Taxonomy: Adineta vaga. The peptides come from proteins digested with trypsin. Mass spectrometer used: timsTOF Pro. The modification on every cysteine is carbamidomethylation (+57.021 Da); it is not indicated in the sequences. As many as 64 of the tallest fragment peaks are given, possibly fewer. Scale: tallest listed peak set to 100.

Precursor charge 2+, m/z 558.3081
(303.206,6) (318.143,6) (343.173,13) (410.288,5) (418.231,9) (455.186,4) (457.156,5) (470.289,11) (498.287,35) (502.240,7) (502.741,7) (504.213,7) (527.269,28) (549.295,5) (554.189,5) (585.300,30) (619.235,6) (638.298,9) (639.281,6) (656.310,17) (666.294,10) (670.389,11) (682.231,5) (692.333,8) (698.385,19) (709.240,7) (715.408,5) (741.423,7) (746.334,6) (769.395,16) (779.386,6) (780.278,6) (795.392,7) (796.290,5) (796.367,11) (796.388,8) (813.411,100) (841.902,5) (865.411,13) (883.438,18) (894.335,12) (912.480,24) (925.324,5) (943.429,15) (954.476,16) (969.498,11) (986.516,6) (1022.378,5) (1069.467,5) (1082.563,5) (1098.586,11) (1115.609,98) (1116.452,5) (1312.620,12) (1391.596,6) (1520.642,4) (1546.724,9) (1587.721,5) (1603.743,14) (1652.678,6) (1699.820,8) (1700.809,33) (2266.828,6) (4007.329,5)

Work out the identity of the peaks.
y(3) +VGK 303.21
y(4) +D 418.23
b(3) +RAD 343.17
b(5) +EL 585.30
b(6) +I 698.39
b(7) +D 813.41
b(8) +V 912.48
b(9) +G 969.50
b(4)-NH3 455.19
b(7)-NH3 796.39
a(6) 670.39
p 1115.61

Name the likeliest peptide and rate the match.
RADELIDVGK
Chance of being right: 0.99
Lower-ranked matches: none found